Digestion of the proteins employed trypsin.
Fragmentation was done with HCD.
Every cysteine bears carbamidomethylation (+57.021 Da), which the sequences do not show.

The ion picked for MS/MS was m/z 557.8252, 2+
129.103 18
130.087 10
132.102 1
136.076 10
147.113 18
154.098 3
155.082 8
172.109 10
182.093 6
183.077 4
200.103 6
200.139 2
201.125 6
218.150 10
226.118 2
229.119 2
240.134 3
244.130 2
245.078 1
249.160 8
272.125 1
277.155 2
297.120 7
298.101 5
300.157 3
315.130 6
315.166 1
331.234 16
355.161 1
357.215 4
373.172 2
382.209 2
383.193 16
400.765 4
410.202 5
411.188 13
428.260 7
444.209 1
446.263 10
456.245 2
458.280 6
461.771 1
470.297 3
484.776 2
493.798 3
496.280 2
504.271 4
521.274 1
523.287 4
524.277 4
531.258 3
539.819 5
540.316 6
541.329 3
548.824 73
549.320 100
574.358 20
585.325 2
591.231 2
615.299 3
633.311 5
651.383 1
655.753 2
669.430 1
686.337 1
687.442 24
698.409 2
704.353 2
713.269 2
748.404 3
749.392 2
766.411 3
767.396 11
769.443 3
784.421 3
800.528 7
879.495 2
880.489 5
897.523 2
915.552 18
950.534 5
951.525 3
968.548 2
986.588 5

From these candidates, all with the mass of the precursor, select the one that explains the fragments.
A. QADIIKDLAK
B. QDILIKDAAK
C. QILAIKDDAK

A: QADIIKDLAK.

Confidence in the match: confident
Fragment matches: 129.10 is y1-H2O, 130.09 is y1-NH3, 147.11 is y1, 172.11 is a2, 182.09 is b2-H2O, 183.08 is b2-NH3, 200.10 is b2, 200.14 is y2-H2O, 201.13 is y2-NH3, 218.15 is y2, 229.12 is internal DI, 244.13 is internal KD, 297.12 is b3-H2O, 298.10 is b3-NH3, 300.16 is internal ADI, 315.13 is b3, 331.23 is y3, 357.22 is internal IKD, 400.77 is y7++, 410.20 is b4-H2O, 411.19 is b4-NH3, 446.26 is y4, 458.28 is y8++, 470.30 is internal DIIK, 484.78 is b9++, 493.80 is y9++, 523.29 is b5-H2O, 524.28 is b5-NH3, 548.82 is parent-H2O++, 549.32 is parent-NH3++, 574.36 is y5, 651.38 is b6-H2O, 669.43 is y6-H2O, 687.44 is y6, 766.41 is b7-H2O, 767.40 is b7-NH3, 784.42 is b7, 800.53 is y7, 879.50 is b8-H2O, 915.55 is y8, 950.53 is b9-H2O, 951.53 is b9-NH3, 968.55 is b9, 986.59 is y9